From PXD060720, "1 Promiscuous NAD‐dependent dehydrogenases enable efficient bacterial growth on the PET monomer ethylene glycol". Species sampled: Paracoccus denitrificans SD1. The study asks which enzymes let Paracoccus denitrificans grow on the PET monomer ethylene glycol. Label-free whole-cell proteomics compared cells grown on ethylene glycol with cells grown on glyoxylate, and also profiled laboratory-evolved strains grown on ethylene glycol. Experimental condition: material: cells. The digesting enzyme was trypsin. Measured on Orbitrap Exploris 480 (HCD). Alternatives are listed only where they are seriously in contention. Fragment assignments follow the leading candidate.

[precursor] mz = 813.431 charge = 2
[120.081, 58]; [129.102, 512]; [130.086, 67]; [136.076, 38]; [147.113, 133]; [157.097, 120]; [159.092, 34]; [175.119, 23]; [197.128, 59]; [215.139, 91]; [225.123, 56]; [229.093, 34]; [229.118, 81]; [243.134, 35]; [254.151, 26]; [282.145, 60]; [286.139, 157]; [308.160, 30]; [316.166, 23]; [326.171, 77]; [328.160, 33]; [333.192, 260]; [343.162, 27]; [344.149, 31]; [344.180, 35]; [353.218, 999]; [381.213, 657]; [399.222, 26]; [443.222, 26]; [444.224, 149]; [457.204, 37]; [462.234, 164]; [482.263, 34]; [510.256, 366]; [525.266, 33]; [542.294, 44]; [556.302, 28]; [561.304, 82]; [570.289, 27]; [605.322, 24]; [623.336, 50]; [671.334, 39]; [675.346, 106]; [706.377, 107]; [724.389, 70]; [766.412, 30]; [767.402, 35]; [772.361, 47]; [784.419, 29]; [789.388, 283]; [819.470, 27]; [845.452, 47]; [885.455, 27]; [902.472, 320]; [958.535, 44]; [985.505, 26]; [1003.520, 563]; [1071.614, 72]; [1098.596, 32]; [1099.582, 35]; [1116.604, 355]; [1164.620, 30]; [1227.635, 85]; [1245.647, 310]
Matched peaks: 147.113 y1, 333.192 y2, 462.234 y3, 561.304 y4, 675.346 y5, 789.388 y6, 902.472 y7, 1003.520 y8, 1116.604 y9, 1245.647 y10, 225.123 b2, 282.145 b3, 381.213 b4, 510.256 b5, 623.336 b6, 724.389 b7, 1164.620 b11, 129.102 y1-H2O, 130.086 y1-NH3, 316.166 y2-NH3, 444.224 y3-H2O, 772.361 y6-NH3, 443.222 y7-NH3^2, 985.505 y8-H2O, 1098.596 y9-H2O, 1099.582 y9-NH3, 1227.635 y10-H2O, 706.377 b7-H2O, 197.128 a2, 254.151 a3, 353.218 a4, 482.263 a5, 157.097 internal-GV, 215.139 internal-LT, 229.093 internal-NN, 229.118 internal-VE, 243.134 internal-EL, 286.139 internal-GVE, 326.171 internal-ELT-H2O, 328.160 internal-NNV, 343.162 internal-NVE, 344.180 internal-ELT, 399.222 internal-IGVE, 457.204 internal-NNVE, 159.092 immonium W
Candidates:
#1 [Gln->pyro-Glu]-QIGVELTLNNVEWK (confidence 0.99)
PTMs: cyclisation to pyroglutamate on the N-terminus; Theoretical neutral mass: 1624.8461 Da; Matched intensity: 91%; Backbone bonds with an ion: 12 of 13; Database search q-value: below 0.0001